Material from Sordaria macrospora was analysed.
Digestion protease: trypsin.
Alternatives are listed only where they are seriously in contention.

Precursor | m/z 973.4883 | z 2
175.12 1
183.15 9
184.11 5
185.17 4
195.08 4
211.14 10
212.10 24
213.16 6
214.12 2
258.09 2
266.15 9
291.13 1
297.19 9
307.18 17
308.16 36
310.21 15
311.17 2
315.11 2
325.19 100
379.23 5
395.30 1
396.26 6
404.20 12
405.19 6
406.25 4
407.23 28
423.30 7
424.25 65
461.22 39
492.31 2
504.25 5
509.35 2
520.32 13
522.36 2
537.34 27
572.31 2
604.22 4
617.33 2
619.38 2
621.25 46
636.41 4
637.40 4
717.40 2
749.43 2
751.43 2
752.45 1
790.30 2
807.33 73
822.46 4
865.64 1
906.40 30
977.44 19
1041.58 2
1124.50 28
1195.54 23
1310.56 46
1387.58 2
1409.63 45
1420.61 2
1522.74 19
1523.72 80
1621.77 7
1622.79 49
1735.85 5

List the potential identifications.
NPIVIVDAFAVWC[Carbamidomethyl]GPC[Carbamidomethyl]K - 0.99

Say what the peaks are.
| m/z | ion |
|---|---|
| 404.20 | y3 |
| 461.22 | y4 |
| 621.25 | y5 |
| 807.33 | y6 |
| 906.40 | y7 |
| 977.44 | y8 |
| 1124.50 | y9 |
| 1195.54 | y10 |
| 1310.56 | y11 |
| 1409.63 | y12 |
| 1522.74 | y13 |
| 1621.77 | y14 |
| 212.10 | b2 |
| 325.19 | b3 |
| 424.25 | b4 |
| 537.34 | b5 |
| 636.41 | b6 |
| 751.43 | b7 |
| 822.46 | b8 |
| 604.22 | y5-NH3 |
| 790.30 | y6-NH3 |
| 195.08 | b2-NH3 |
| 307.18 | b3-H2O |
| 308.16 | b3-NH3 |
| 406.25 | b4-H2O |
| 407.23 | b4-NH3 |
| 520.32 | b5-NH3 |
| 619.38 | b6-NH3 |
| 1622.79 | b15-NH3 |
| 184.11 | a2 |
| 297.19 | a3 |
| 396.26 | a4 |
| 509.35 | a5 |
| 183.15 | internal PI-CO |
| 185.17 | internal IV-CO |
| 211.14 | internal PI |
| 213.16 | internal IV |
| 258.09 | internal PC[Carbamidomethyl] |
| 310.21 | internal PIV |
| 315.11 | internal C[Carbamidomethyl]GP |
| 423.30 | internal PIVI |
| 522.36 | internal PIVIV |

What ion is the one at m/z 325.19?
m/z 325.19 is due to b3, that is, the first 3 residues (NPI), charge 1+.

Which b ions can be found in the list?
b2, b3, b4, b5, b6, b7 and b8.

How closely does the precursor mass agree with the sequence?
Calculation gives m/z 973.4868, hence an error of +1.6 ppm.